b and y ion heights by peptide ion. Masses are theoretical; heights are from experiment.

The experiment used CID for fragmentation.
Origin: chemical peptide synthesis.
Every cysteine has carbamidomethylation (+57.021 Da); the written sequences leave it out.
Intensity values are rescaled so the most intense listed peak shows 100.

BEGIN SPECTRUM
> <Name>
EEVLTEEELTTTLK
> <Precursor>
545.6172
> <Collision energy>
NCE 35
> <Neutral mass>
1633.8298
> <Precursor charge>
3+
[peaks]
181.126:1 <y3^2+>
259.092:2 <b2>
260.197:5 <y2>
282.174:11 <y5^2+>
338.716:19 <y6^2+>
358.161:2 <b3>
361.245:12 <y3>
403.237:20 <y7^2+>
462.292:65 <y4>
467.758:16 <y8^2+>
471.245:50 <b4>
532.280:18 <y9^2+>
563.340:100 <y5>
572.293:4 <b5>
582.803:29 <y10^2+>
639.345:15 <y11^2+>
676.424:45 <y6>
688.880:18 <y12^2+>
701.335:14 <b6>
753.401:4 <y13^2+>
805.467:14 <y7>
830.378:6 <b7>
934.509:4 <y8>
959.420:4 <b8>
1072.505:1 <b9>
END SPECTRUM

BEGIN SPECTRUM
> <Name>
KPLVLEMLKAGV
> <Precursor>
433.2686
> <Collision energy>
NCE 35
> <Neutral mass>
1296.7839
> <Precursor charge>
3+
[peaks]
170.123:1 <b3^2+>
175.108:1 <y2>
219.657:1 <b4^2+>
226.155:2 <b2>
244.166:9 <y5^2+>
246.145:6 <y3>
276.199:8 <b5^2+>
309.686:42 <y6^2+>
339.239:2 <b3>
340.721:56 <b6^2+>
374.207:49 <y7^2+>
374.240:49 <y4>
406.241:26 <b7^2+>
438.307:23 <b4>
462.783:21 <b8^2+>
480.283:1 <y9^2+>
487.324:64 <y5>
526.830:6 <b9^2+>
536.825:1 <y10^2+>
551.392:30 <b5>
562.349:4 <b10^2+>
585.352:2 <y11^2+>
590.860:100 <b11^2+>
618.364:57 <y6>
680.434:41 <b6>
747.407:9 <y7>
811.475:7 <b7>
860.491:1 <y8>
924.559:1 <b8>
1052.654:1 <b9>
1072.643:1 <y10>
END SPECTRUM

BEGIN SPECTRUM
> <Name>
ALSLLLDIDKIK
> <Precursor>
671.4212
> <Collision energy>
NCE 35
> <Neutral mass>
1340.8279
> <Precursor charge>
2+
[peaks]
260.197:5 <y2>
272.160:10 <b3>
366.219:1 <y6^2+>
385.245:15 <b4>
388.292:20 <y3>
479.303:7 <y8^2+>
498.329:21 <b5>
503.319:12 <y4>
535.845:17 <y9^2+>
541.826:1 <b10^2+>
579.361:72 <y10^2+>
598.368:2 <b11^2+>
611.413:9 <b6>
616.403:44 <y5>
635.903:8 <y11^2+>
726.440:18 <b7>
731.430:65 <y6>
839.524:7 <b8>
844.514:100 <y7>
954.551:9 <b9>
957.598:53 <y8>
1070.682:9 <y9>
1082.646:5 <b10>
1157.714:23 <y10>
1195.730:25 <b11>
END SPECTRUM

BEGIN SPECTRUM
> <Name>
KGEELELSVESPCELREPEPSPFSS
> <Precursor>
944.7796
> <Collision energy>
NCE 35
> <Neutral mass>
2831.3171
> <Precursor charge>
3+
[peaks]
279.150:1 <b5^2+>
315.166:1 <b3>
340.150:1 <y3>
400.213:1 <b7^2+>
437.203:10 <y4>
444.209:1 <b4>
493.264:1 <b9^2+>
524.235:1 <y5>
557.293:1 <b5>
557.785:1 <b10^2+>
566.767:1 <y10^2+>
601.301:1 <b11^2+>
621.288:22 <y6>
623.309:2 <y11^2+>
649.827:1 <b12^2+>
686.336:1 <b6>
687.830:1 <y12^2+>
729.843:1 <b13^2+>
750.330:1 <y7>
794.364:4 <b14^2+>
799.420:4 <b7>
816.372:18 <y14^2+>
847.383:19 <y8>
850.906:8 <b15^2+>
859.888:11 <y15^2+>
886.452:2 <b8>
924.409:3 <y16^2+>
928.957:20 <b16^2+>
973.944:2 <y17^2+>
976.426:9 <y9>
985.520:4 <b9>
993.478:56 <b17^2+>
1017.460:3 <y18^2+>
1042.004:4 <b18^2+>
1074.002:1 <y19^2+>
1106.526:100 <b19^2+>
1114.563:7 <b10>
1132.527:8 <y10>
1138.523:1 <y20^2+>
1155.052:3 <b20^2+>
1198.568:49 <b21^2+>
1201.595:9 <b11>
1245.611:3 <y11>
1298.647:1 <b12>
1320.629:11 <b23^2+>
1352.618:1 <y24^2+>
1364.145:1 <b24^2+>
1374.654:1 <y12>
1458.678:1 <b13>
1534.684:1 <y13>
1587.721:1 <b14>
1631.737:1 <y14>
1700.805:1 <b15>
1718.769:1 <y15>
1847.812:1 <y16>
1856.906:1 <b16>
1985.948:1 <b17>
END SPECTRUM

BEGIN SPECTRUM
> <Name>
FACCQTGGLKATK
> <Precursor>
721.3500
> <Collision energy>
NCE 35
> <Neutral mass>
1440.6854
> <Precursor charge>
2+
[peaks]
219.113:1 <b2>
248.160:7 <y2>
309.203:1 <y6^2+>
319.198:19 <y3>
379.143:14 <b3>
388.237:1 <y8^2+>
447.293:12 <y4>
532.282:6 <y10^2+>
539.174:4 <b4>
560.377:4 <y5>
562.255:1 <b10^2+>
597.773:1 <b11^2+>
612.297:100 <y11^2+>
617.398:10 <y6>
647.816:21 <y12^2+>
648.297:17 <b12^2+>
667.233:12 <b5>
674.420:33 <y7>
768.280:4 <b6>
775.467:34 <y8>
825.302:1 <b7>
882.323:3 <b8>
903.526:14 <y9>
995.407:13 <b9>
1063.556:28 <y10>
1123.502:7 <b10>
1194.539:15 <b11>
1223.587:11 <y11>
1294.624:1 <y12>
1295.587:13 <b12>
END SPECTRUM

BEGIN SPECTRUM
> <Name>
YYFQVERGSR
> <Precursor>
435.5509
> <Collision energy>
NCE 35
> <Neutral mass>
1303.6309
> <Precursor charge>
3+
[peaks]
175.119:1 <y1>
238.140:1 <y4^2+>
262.151:1 <y2>
302.662:1 <y5^2+>
319.172:1 <y3>
327.134:23 <b2>
352.196:3 <y6^2+>
416.225:8 <y7^2+>
474.202:1 <b3>
475.274:1 <y4>
489.759:100 <y8^2+>
493.740:1 <b7^2+>
522.251:1 <b8^2+>
565.767:1 <b9^2+>
571.291:26 <y9^2+>
604.316:1 <y5>
701.329:1 <b5>
703.385:1 <y6>
830.372:1 <b6>
831.443:1 <y7>
END SPECTRUM

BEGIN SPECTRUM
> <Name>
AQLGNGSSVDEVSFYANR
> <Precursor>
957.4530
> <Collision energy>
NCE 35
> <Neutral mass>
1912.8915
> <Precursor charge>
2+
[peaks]
289.162:4 <y2>
313.187:2 <b3>
360.199:15 <y3>
370.208:1 <b4>
484.251:3 <b5>
523.262:46 <y4>
541.273:2 <b6>
600.288:1 <y10^2+>
628.305:2 <b7>
670.331:26 <y5>
687.320:1 <y12^2+>
715.337:6 <b8>
757.363:100 <y6>
772.852:1 <y14^2+>
801.363:8 <y15^2+>
814.405:6 <b9>
856.431:31 <y7>
857.905:54 <y16^2+>
921.935:3 <y17^2+>
929.432:14 <b10>
985.474:19 <y8>
1058.475:5 <b11>
1100.501:51 <y9>
1157.543:21 <b12>
1199.569:18 <y10>
1244.575:5 <b13>
1286.601:30 <y11>
1373.633:20 <y12>
1391.644:9 <b14>
1430.655:20 <y13>
1544.698:7 <y14>
1554.707:6 <b15>
1601.719:12 <y15>
1625.744:4 <b16>
1714.803:6 <y16>
1739.787:2 <b17>
END SPECTRUM

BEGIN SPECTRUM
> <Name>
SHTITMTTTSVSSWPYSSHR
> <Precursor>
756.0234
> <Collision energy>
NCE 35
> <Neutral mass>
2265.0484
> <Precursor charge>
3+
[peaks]
225.098:8 <b2>
243.625:1 <y4^2+>
270.642:1 <b5^2+>
312.178:2 <y2>
326.146:4 <b3>
336.163:1 <b6^2+>
373.683:12 <y6^2+>
399.210:5 <y3>
437.210:1 <b8^2+>
439.230:2 <b4>
466.722:8 <y7^2+>
486.242:8 <y4>
510.238:4 <y8^2+>
531.250:1 <b10^2+>
540.278:3 <b5>
553.754:12 <y9^2+>
580.784:2 <b11^2+>
603.289:4 <y10^2+>
624.300:2 <b12^2+>
646.805:2 <y11^2+>
649.305:10 <y5>
667.816:1 <b13^2+>
671.318:2 <b6>
697.328:4 <y12^2+>
746.358:100 <y6>
772.366:3 <b7>
798.376:7 <y14^2+>
809.383:1 <b15^2+>
863.896:13 <y15^2+>
873.413:3 <b8>
914.420:31 <y16^2+>
932.437:23 <y7>
934.430:1 <b17^2+>
970.962:63 <y17^2+>
974.461:2 <b9>
1019.469:15 <y8>
1061.493:3 <b10>
1090.016:1 <y19^2+>
1106.501:27 <y9>
1160.562:2 <b11>
1205.570:4 <y10>
1247.594:2 <b12>
1292.602:2 <y11>
1334.626:2 <b13>
1393.650:1 <y12>
1520.705:2 <b14>
1867.853:1 <b17>
END SPECTRUM

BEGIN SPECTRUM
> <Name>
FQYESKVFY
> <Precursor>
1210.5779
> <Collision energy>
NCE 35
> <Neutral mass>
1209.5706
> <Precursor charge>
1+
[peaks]
428.218:1 <y3>
439.198:3 <b3>
556.313:3 <y4>
568.240:8 <b4>
643.345:7 <y5>
655.272:8 <b5>
772.388:2 <y6>
783.367:19 <b6>
882.436:100 <b7>
935.451:5 <y7>
1029.504:66 <b8>
1063.510:1 <y8>
END SPECTRUM

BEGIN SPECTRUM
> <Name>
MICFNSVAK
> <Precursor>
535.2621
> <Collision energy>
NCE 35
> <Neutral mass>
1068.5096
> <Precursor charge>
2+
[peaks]
218.150:5 <y2>
245.132:18 <b2>
317.218:2 <y3>
333.184:1 <y6^2+>
404.250:4 <y4>
405.162:20 <b3>
413.200:20 <y7^2+>
469.742:6 <y8^2+>
518.293:14 <y5>
552.231:2 <b4>
665.362:29 <y6>
666.274:11 <b5>
753.306:1 <b6>
825.392:100 <y7>
852.374:2 <b7>
923.411:2 <b8>
938.476:3 <y8>
END SPECTRUM

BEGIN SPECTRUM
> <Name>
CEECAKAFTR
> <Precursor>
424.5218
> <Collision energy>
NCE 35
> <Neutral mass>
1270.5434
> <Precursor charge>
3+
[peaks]
138.587:1 <y2^2+>
175.119:6 <y1>
212.121:2 <y3^2+>
247.640:2 <y4^2+>
276.167:8 <y2>
290.081:12 <b2>
311.687:8 <y5^2+>
347.206:12 <y6^2+>
423.235:1 <y3>
425.165:1 <b7^2+>
427.221:1 <y7^2+>
491.742:100 <y8^2+>
494.272:38 <y4>
498.699:3 <b8^2+>
549.223:2 <b9^2+>
556.264:31 <y9^2+>
579.154:2 <b4>
622.367:6 <y5>
650.191:6 <b5>
693.404:1 <y6>
778.286:1 <b6>
849.323:1 <b7>
853.435:1 <y7>
END SPECTRUM